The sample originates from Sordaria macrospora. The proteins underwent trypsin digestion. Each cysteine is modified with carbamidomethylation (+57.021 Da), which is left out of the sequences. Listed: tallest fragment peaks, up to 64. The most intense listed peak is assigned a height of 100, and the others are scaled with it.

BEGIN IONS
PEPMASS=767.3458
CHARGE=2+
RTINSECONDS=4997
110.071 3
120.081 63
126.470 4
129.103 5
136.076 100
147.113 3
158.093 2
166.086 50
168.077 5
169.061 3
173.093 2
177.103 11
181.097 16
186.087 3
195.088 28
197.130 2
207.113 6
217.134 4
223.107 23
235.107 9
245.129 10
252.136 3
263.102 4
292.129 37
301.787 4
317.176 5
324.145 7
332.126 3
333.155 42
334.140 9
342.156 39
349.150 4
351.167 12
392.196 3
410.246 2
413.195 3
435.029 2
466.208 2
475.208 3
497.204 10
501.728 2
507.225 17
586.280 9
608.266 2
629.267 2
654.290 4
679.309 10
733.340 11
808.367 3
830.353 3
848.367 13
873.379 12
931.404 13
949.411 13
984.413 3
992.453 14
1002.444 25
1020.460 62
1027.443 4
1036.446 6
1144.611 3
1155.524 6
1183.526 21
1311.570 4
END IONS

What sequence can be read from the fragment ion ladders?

The precursor has m/z 767.3458 and charge 2+, which gives a neutral mass of 1532.677 Da.

y series | from C-terminus | start H2O + H+ (19.018):
y1 166.086: +147.068 = F
y2 223.107: +57.021 = G
y3 351.167: +128.060 = Q
Final y -> MH+: 1182.52 = an unassigned stretch

From a start of one proton (1.007), the b ions read from the N-terminal end:
b2 195.088: +194.081 = a gap, perhaps G + H
b3 342.156: +147.068 = F
b5 586.280: +244.124 = a gap, perhaps F + P, or L/I + M
b6 733.340: +147.060 = F
b7 848.367: +115.027 = D
b8 949.411: +101.044 = T
b9 1020.460: +71.049 = A
b10 1183.526: +163.066 = Y
b11 1311.570: +128.044 = Q
The gap from the last b ion to the whole peptide (MH+, less water) is 204.10, which corresponds to a gap, perhaps F + G

Putting the steps together: {194.081}F{244.124}FDTAYQGF. This is not a full sequence.

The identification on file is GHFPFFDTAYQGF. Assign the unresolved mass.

GH accounts for the 194.081 gap (calc. 194.080).
PF accounts for the 244.124 gap (calc. 244.121).
Total: 1532.672 Da calculated, 1532.677 Da from the precursor.

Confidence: near certain
Annotated peaks: 136.076 is imm. Y; 120.081 is imm. F; 1020.460 is b9; 166.086 is y1; 333.155 is y3-H2O; 342.156 is b3; 292.129 is int(YQ); 195.088 is b2; 1002.444 is b9-H2O; 223.107 is y2; 1183.526 is b10; 507.225 is int(PFFD); 931.404 is b8-H2O; 848.367 is b7; 949.411 is b8; 351.167 is y3; 733.340 is b6; 679.309 is int(PFFDTA); 245.129 is int(FP); 497.204 is y4-NH3; 586.280 is b5; 334.140 is y3-NH3; 235.107 is int(AY); 324.145 is b3-H2O; 207.113 is int(AY-CO); 1155.524 is a10; 1311.570 is b11; 349.150 is int(YQG); 263.102 is int(FD); 217.134 is int(FP-CO); 392.196 is int(FPF); 186.087 is int(QG); 830.353 is b7-H2O; 475.208 is b8++; 110.071 is imm. H; 608.266 is int(PFFDT); 501.728 is b9-H2O++; 173.093 is int(TA); 158.093 is int(QG-CO); 466.208 is b8-H2O++